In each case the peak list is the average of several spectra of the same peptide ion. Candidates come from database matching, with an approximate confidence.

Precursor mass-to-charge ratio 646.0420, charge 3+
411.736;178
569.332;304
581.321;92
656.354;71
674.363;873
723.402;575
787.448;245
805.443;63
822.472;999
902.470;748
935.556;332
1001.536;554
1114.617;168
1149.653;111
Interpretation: KNVNLPGVIVDLPTLTDK (good)
Theoretical neutral mass: 1935.1041 Da
Labelled peaks:
411.736;178 = b8++
569.332;304 = b5
581.321;92 = internal PGVIVD
656.354;71 = y6-H2O
674.363;873 = y6
723.402;575 = b7
787.448;245 = y7
805.443;63 = b8-NH3
822.472;999 = b8
902.470;748 = y8
935.556;332 = b9
1001.536;554 = y9
1114.617;168 = y10
1149.653;111 = b11

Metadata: Organism(s): Zea mays. The data were collected using CID fragmentation.